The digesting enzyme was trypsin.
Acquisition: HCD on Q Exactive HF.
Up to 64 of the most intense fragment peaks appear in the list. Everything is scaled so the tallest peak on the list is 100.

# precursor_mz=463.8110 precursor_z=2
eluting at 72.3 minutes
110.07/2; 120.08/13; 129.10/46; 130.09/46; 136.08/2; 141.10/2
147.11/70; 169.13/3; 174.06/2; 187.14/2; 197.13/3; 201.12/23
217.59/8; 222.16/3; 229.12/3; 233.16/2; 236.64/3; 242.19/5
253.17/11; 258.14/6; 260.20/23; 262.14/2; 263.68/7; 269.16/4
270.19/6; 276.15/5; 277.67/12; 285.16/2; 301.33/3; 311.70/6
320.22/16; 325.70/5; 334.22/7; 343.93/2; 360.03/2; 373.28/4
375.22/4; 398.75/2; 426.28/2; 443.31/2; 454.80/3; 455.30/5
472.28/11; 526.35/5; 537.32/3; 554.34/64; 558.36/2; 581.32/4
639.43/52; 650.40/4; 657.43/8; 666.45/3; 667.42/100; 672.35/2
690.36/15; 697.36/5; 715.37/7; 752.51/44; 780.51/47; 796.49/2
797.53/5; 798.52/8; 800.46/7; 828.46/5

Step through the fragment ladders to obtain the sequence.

From precursor m/z 463.8110 and charge 2+, the neutral mass comes to 925.607 Da.

y ladder from the C-terminus, baseline water + proton = 19.018:
y1 147.11: +128.09 = K
y2 260.20: +113.09 = L/I
y3 373.28: +113.08 = L/I
y5 558.36: +185.08 = perhaps A + N, or G + Q (order unknown)
y6 657.43: +99.07 = V
The whole peptide (MH+) lies 269.18 above the last y ion, matching perhaps L/I + R (order unknown)

In the b series, reading runs from the N-terminus and begins at a proton (1.007):
b2 270.19: +269.18 = perhaps L/I + R (order unknown)
b? 426.28: +156.09 = perhaps R, or G + V (order unknown)
b? 554.34: +128.06 = Q
b? 667.42: +113.08 = L/I
b? 780.51: +113.09 = L/I
How far from the last b ion to MH+ minus water? 128.09 = K

From b 426.28, y 558.36 and the neutral mass: 57.02 = G

The steps fix [gap 269.18]VGQLLK, where a mass stands for residues that they leave open. Leu and Ile weigh the same, so both are written L.

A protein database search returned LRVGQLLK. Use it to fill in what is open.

The gap of 269.18 is LR, calculated 269.185.
Peptide mass: 925.607 Da (calculated).

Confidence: very strong, 99%
Assigned peaks:
667.42	b6
147.11	y1
554.34	b5
639.43	a6
780.51	b7
130.09	y1-NH3
129.10	y1-H2O
752.51	a7
260.20	y2
277.67	b5²⁺
253.17	b2-NH3
657.43	y6
334.22	b6²⁺
270.19	b2
455.30	precursor-NH3²⁺
242.19	y2-H2O
526.35	a5
325.70	b6-NH3²⁺
650.40	b6-NH3
269.16	b5-NH3²⁺
373.28	y3
537.32	b5-NH3
454.80	precursor-H2O²⁺
426.28	b4
285.16	internal VGQ
558.36	y5
398.75	y7-NH3²⁺